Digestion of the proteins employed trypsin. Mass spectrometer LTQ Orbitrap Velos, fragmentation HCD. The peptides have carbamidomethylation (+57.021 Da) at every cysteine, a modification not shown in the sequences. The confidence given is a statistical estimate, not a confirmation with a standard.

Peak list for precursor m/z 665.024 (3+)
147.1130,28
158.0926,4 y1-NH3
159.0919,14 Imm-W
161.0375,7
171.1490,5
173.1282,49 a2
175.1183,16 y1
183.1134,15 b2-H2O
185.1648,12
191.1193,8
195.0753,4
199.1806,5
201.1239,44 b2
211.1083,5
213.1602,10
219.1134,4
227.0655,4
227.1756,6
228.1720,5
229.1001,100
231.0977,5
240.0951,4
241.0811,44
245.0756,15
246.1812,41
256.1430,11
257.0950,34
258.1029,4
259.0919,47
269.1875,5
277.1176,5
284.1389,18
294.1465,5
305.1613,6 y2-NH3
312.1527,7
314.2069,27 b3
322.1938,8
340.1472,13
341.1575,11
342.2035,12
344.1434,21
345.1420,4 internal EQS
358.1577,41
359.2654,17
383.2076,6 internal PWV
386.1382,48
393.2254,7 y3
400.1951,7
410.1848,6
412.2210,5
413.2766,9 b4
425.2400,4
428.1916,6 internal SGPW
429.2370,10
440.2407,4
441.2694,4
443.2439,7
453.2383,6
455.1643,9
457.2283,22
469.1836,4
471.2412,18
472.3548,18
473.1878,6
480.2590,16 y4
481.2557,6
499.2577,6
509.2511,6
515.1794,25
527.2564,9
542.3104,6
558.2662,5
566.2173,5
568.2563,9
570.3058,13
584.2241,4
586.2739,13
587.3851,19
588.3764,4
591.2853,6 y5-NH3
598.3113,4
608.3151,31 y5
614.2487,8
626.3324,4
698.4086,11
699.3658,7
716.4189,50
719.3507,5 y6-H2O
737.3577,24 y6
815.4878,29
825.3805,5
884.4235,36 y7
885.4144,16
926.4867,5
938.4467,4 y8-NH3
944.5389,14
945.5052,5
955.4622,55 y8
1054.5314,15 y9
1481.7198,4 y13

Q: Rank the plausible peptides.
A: SLIVVSGPWVAFEQSAFR
Confidence: near certain, 99%

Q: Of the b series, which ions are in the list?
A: b2, b3 and b4.

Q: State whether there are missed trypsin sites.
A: No, none.

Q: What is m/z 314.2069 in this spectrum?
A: Peak at m/z 314.2069, assigned b3: the first 3 residues (SLI), charge 1+.

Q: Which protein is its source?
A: Beta-crystallin B1 (Crybb1, Q9WVJ5), residues 91 to 108.